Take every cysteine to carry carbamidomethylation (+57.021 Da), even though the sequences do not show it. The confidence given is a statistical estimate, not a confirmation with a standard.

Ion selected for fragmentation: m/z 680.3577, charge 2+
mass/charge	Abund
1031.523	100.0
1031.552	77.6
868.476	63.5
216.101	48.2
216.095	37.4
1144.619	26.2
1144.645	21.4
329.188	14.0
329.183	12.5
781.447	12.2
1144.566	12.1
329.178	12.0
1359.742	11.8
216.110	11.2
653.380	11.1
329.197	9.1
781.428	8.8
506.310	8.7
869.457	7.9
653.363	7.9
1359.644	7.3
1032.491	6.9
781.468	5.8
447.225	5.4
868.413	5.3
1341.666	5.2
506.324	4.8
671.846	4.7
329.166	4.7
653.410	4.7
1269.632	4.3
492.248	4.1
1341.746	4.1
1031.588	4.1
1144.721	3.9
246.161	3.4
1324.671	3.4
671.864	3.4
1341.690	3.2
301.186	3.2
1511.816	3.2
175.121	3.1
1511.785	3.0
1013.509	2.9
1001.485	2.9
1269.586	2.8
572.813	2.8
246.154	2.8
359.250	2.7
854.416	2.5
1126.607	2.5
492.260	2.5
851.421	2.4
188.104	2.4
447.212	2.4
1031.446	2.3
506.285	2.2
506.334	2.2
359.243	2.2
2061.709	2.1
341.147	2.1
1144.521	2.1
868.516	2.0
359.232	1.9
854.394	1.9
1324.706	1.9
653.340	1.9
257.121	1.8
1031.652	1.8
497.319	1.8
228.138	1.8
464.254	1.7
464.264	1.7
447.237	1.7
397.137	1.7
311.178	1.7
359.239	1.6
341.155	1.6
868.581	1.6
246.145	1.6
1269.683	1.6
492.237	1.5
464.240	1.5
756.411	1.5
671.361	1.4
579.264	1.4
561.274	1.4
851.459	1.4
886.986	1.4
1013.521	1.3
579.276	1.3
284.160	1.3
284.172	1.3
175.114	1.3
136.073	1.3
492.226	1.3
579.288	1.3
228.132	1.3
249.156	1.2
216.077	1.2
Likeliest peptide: TNIYSQFFLAR (confident, 99%)
Mods: none
Formula: C64H94N16O17
Theoretical neutral mass: 1358.6983 Da
Precursor error: +1.9 ppm
Intensity explained: 43%
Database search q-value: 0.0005
Protein: NADPH-dependent aldehyde reductase 1, chloroplastic (LOC107899107, A0A1U8IPZ7)
Neutral mass: 1358.701 Da
Identified fragments: 175.12 -> y1 | 246.15 -> y2 | 359.24 -> y3 | 506.31 -> y4 | 653.38 -> y5 | 781.43 -> y6 | 868.48 -> y7 | 1031.52 -> y8 | 1144.62 -> y9 | 572.81 -> y9²⁺ | 216.10 -> b2 | 329.18 -> b3 | 492.25 -> b4 | 579.28 -> b5 | 854.39 -> b7 | 1001.49 -> b8 | 1013.52 -> y8-H2O | 1126.61 -> y9-H2O | 561.27 -> b5-H2O | 188.10 -> a2 | 301.19 -> a3 | 464.25 -> a4 | 671.36 -> p-H2O²⁺ | 671.85 -> p-NH3²⁺ | 136.07 -> imm Y

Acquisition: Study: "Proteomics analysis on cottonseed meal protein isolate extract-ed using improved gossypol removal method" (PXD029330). In terms of species, the sample is from Gossypium hirsutum. The study developed an alkaline extraction with an acidified ethanol gossypol-removal step to make a cottonseed meal protein isolate fit for human food. Label-free shotgun proteomics compared the isolate before and after gossypol removal, with three biological replicates each. Digestibility fractions from an in vitro pepsin and trypsin/chymotrypsin assay were also profiled. The sample: material: cottonseed meal protein isolate; treatment: gossypol removal (phosphoric acid in ethanol). Protein digestion was performed with trypsin. The mass spectrometer was TripleTOF 6600.